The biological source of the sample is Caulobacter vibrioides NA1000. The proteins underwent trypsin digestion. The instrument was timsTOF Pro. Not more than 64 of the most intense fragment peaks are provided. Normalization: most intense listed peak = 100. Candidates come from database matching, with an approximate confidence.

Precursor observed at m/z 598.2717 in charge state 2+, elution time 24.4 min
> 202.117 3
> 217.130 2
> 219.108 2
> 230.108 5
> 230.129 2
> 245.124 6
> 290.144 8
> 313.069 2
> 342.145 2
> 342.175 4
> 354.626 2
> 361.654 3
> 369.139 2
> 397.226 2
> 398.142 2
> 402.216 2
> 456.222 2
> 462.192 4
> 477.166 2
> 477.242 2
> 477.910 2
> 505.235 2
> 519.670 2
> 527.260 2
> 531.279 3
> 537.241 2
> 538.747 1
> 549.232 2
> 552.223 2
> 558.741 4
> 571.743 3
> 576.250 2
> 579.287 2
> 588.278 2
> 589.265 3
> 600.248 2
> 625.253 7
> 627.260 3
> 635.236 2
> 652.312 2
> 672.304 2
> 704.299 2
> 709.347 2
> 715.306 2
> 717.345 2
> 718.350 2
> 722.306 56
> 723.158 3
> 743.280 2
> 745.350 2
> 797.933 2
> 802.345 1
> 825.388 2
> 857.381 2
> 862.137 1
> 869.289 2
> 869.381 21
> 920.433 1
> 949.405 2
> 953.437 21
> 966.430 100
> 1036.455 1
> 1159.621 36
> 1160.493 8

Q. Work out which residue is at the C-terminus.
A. Arginine, R.

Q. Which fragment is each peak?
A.
ion	m/z
y2	290.144
y4	462.192
y5	625.253
y6	722.306
y6++	361.654
y7	869.381
y8	966.430
y6-H2O	704.299
y8-NH3	949.405
y9-H2O++	538.747
b4-H2O	456.222
a2	202.117
p-H2O++	589.265

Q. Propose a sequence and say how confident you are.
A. TQPFPYGDDR
Certainty: firm

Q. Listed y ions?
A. y2, y4, y5, y6, y7 and y8.